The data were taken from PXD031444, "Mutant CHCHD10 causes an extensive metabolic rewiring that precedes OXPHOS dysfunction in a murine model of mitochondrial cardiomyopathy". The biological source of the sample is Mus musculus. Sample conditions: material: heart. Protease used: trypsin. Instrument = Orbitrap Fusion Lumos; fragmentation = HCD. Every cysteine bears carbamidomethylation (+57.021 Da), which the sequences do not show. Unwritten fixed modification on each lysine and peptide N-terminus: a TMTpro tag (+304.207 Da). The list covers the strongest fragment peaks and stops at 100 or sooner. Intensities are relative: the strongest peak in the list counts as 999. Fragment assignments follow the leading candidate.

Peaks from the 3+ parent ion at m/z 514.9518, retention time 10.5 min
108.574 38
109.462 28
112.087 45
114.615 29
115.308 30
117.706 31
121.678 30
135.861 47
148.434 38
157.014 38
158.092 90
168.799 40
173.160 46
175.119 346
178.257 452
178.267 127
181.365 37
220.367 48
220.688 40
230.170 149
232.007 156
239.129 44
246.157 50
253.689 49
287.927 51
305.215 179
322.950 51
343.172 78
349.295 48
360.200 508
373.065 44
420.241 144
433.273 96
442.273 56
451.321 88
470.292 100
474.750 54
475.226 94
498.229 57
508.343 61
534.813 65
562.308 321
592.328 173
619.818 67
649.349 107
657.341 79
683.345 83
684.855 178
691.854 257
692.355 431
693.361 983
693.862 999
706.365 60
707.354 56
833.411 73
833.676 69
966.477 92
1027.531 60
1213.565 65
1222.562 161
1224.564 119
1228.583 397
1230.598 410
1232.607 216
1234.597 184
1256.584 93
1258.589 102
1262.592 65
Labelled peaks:
m/z 175.12: y1 +R
m/z 246.16: y2 +A
m/z 360.20: y3 +N
m/z 475.23: y4 +D
m/z 562.31: y7(2+) +SKE
m/z 420.24: b1 +D
m/z 470.29: b3(2+) +SK
m/z 534.81: b4(2+) +E
m/z 592.33: b5(2+) +D
m/z 649.35: b6(2+) +N
m/z 158.09: y1-NH3
m/z 343.17: y3-NH3
m/z 112.09: Imm-R-NH3
m/z 305.22: intact tag
Putative peptide: DSKEDNAR
Confidence: secure
Elemental formula: C51[13C]14H109N15[15N]4O23 | Calculated mass: 1541.8295 Da | Precursor error: +2.6 ppm | Backbone bonds with an ion: 6 of 7 | Residues whose order the peaks leave open: S2-K3